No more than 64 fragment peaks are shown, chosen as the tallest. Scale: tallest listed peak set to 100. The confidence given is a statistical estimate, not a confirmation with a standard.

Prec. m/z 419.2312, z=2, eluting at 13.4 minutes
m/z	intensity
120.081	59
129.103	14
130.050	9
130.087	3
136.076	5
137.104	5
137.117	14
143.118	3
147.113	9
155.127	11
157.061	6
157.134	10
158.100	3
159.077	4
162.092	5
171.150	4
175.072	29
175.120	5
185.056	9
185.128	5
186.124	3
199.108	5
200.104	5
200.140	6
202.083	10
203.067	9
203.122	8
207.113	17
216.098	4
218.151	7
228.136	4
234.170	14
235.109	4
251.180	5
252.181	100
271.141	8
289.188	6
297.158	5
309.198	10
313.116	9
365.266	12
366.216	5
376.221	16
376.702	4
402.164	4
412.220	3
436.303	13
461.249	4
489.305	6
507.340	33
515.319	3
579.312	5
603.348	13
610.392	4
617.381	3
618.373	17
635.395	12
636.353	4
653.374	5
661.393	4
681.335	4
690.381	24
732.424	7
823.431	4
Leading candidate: DSQAALPK[Label:13C(6)15N(2)]
Confidence in the match: firm, 99%
PTMs: a heavy SILAC label on K8; Molecular formula: C29[13C]6H60N8[15N]2O13; Theoretical neutral mass: 836.4483 Da; Matched intensity: 45%; Taxon: Homo sapiens; Precursor neutral mass: 836.448 Da; Residues the ladder does not order: D1-S2
What each peak is: y1-H2O (137.117); y1 (155.127); a2 (175.072); b2-H2O (185.056); b2 (203.067); y2-H2O (234.170); y2 (252.181); internal-QAA (271.141); b3-H2O (313.116); y3 (365.266); b4 (402.164); y4 (436.303); y5 (507.340); y6-NH3 (618.373); y6 (635.395)

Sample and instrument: Derived from Homo sapiens. Sample details: strain: PC-3; material: cells; extract: streptavidin pull-down of APEX-biotinylated proteins; silac mix: light empty-vector APEX control and heavy APEX-G3BP1. The protease used was trypsin. MS2 spectra: HCD, acquired on Orbitrap Fusion Lumos.